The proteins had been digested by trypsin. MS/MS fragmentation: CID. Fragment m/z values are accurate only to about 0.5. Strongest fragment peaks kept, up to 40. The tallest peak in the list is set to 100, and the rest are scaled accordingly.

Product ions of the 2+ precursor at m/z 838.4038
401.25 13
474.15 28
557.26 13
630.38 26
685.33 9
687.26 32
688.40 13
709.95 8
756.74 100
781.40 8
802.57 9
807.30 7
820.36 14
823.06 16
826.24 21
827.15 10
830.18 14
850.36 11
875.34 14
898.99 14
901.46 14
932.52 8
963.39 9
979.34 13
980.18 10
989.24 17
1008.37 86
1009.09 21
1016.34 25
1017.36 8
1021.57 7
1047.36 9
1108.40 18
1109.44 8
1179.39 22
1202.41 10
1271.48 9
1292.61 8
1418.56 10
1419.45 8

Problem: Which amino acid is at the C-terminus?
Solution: K, that is, lysine.

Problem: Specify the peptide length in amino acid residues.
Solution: 14 amino acid residues.

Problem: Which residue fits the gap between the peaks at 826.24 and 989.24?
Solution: The interval measures 163.00 and matches tyrosine (Y), residue mass 163.06.

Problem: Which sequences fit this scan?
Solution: AWFYEEYGGVDVLK - very strong

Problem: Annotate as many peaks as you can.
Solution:
ion	m/z
y4+	474.15
y6+	630.38
y7+	687.26
y7+ M+1	688.40
y12++	709.95
b6+	826.24
b6+ M+1	827.15
y8+	850.36
y9+	979.34
y9+ M+1	980.18
b7+	989.24
y10+	1108.40
y10+ M+1	1109.44
b10+	1202.41
y11+	1271.48
y12+	1418.56
y12+ M+1	1419.45

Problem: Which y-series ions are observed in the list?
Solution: y4, y6, y7, y8, y9, y10, y11 and y12.

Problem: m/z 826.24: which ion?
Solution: m/z: 826.24 | Ion: b6+ | Description: the first 6 residues (AWFYEE), charge 1+

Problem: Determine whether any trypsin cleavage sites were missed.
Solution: It has none.

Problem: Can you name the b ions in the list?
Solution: b6, b7 and b10.